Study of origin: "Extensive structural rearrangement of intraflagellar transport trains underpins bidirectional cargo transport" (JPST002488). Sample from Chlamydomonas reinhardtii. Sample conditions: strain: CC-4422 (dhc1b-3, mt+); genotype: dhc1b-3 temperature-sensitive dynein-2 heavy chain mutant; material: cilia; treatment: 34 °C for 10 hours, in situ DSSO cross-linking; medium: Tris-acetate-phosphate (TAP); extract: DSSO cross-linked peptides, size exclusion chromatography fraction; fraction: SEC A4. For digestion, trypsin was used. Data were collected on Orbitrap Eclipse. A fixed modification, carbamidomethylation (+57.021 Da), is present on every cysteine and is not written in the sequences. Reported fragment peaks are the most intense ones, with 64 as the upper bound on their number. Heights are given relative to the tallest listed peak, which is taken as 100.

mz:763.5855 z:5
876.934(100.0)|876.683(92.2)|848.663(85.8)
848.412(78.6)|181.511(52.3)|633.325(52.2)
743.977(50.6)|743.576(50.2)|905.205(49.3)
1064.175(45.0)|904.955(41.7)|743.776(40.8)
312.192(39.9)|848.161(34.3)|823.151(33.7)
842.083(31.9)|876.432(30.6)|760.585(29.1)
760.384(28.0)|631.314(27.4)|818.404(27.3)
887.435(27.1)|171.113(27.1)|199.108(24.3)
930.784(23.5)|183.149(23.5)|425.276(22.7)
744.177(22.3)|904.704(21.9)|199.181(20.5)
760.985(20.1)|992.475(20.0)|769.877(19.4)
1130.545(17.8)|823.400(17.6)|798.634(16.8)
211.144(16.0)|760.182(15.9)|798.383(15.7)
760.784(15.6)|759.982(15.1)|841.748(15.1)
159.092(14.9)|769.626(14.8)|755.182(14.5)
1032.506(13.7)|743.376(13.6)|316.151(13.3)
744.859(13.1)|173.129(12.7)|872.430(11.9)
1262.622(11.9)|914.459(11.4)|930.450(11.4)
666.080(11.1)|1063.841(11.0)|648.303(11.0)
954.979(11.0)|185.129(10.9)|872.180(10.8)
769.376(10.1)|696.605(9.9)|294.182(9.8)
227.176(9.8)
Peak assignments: 1032.506 y8, 633.325 y15+++, 841.748 y20+++, 887.435 y21+++ +H, 930.450 y22+++ +E, 992.475 y23+++ +W, 1063.841 y25+++ +DV, 1130.545 y27+++ +TV, 743.376 y30^5 +PIL, 199.108 b2 +TP, 312.192 b3 +I, 425.276 b4 +L, 294.182 b3-H2O, 171.113 a2, 759.982 precursor-H2O^5, 760.182 precursor-NH3^5, 159.092 immonium W, 743.576 y30^5 isotope, 743.776 y30^5 2nd isotope, 743.977 y30^5 3rd isotope, 760.384 precursor-NH3^5 isotope, 760.585 precursor-NH3^5 2nd isotope, 760.784 precursor-NH3^5 3rd isotope, 842.083 y20+++ isotope, 930.784 y22+++ isotope
Interpretation: TPILTVDVWEHAYYIDVQNRRPDYITTFMEK
Assignment confidence: 90%
Calculated monoisotopic mass: 3812.8872 Da | Share of listed intensity explained: 37% | Bonds covered: 11 of 30